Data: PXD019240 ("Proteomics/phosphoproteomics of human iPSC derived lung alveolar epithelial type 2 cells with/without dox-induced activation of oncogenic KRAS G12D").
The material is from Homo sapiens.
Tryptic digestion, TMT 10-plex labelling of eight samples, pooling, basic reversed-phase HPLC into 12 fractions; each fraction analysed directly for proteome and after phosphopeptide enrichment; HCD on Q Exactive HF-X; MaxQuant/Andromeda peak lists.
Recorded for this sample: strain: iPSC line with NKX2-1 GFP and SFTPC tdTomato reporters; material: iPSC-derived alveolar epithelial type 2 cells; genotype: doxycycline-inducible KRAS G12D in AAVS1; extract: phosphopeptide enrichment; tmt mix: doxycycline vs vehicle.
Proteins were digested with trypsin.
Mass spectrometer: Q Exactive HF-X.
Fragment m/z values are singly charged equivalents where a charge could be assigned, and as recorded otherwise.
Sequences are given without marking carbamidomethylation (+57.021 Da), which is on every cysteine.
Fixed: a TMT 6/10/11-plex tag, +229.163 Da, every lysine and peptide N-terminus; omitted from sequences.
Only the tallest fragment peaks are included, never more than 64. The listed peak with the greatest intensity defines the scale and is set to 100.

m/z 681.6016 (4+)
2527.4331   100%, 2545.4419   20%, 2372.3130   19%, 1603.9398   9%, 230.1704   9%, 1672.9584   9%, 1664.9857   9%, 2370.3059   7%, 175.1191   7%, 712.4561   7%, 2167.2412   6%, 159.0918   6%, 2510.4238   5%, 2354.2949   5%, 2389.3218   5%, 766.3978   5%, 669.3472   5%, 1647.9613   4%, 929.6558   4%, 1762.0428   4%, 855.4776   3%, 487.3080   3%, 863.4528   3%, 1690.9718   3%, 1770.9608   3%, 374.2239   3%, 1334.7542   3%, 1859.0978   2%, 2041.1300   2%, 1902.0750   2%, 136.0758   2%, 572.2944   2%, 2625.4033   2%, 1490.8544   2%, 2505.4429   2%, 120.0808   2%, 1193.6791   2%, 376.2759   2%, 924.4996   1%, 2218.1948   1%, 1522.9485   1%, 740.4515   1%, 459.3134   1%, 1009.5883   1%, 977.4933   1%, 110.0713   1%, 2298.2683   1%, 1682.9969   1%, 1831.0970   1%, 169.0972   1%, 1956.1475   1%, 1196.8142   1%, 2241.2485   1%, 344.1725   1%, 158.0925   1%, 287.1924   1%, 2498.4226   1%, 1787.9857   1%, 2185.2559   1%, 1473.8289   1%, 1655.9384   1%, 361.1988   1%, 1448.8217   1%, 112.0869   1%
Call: GSLAS[Phospho]LDS[Phospho]LRKGGPPPPNWR, 99%
Modified residues: phosphorylation on S5 and phosphorylation on S8
Chemical formula: C109[13C]8H191N31[15N]2O37P2
Precursor error: +0.4 ppm
Bonds covered: 13 of 19
Organism: Homo sapiens
Observed mass: 2722.377 Da
Order not shown by the fragments: A4-S8, P17-N18
Peak labels:
| m/z | ion |
|---|---|
| 112.09 | immonium R-NH3 |
| 158.09 | y1-NH3+ |
| 159.09 | immonium W |
| 175.12 | y1+ |
| 230.17 | intact tag |
| 287.19 | b1+ |
| 344.17 | y2-NH3+ |
| 361.20 | y2+ |
| 374.22 | b2+ |
| 459.31 | a3+ |
| 487.31 | b3+ |
| 572.29 | y4+ |
| 669.35 | y5+ |
| 740.45 | b6-H3PO4+ |
| 766.40 | y6+ |
| 855.48 | b7-H3PO4+ |
| 863.45 | y7+ |
| 977.49 | y9+ |
| 1334.75 | y10+ |
| 1473.83 | y11-NH3+ |
| 1490.85 | y11+ |
| 1603.94 | y12+ |
| 1672.96 | y13-H3PO4+ |
| 1787.99 | y14-H3PO4+ |